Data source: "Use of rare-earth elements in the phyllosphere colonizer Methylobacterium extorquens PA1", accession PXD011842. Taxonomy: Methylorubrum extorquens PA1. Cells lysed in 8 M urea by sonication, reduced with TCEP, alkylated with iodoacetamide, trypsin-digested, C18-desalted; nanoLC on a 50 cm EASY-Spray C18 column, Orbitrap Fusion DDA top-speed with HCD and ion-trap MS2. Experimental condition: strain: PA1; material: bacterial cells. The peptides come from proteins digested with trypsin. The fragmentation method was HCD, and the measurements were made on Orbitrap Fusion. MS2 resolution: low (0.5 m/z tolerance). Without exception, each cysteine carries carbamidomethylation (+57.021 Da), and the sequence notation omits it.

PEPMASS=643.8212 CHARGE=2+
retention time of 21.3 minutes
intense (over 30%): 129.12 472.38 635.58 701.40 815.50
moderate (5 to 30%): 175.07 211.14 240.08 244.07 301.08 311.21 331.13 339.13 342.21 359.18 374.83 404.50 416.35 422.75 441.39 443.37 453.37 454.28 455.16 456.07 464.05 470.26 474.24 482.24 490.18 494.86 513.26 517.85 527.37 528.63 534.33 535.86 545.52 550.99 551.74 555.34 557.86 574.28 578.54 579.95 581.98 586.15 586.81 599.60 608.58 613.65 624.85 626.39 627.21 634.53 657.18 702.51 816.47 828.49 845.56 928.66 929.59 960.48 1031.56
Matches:
  DDKLNPGEAATR, almost certain, 99%
Mods: none
Elemental formula: C52H87N17O21
Calculated monoisotopic mass: 1285.6262 Da
Bond coverage: 4 of 11
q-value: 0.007
Source protein: ABC transporter substrate-binding protein (KEC54_07240, A0A2N9AVN4)
Neutral mass: 1285.628 Da
Stretches of unproven order: D1-K3, P6-T11
Peak annotations: 175.07 -> y1, 701.40 -> y7, 815.50 -> y8, 928.66 -> y9, 359.18 -> b3, 472.38 -> b4, 454.28 -> b4-H2O, 331.13 -> a3, 702.51 -> y7 13C, 816.47 -> y8 13C, 929.59 -> y9 13C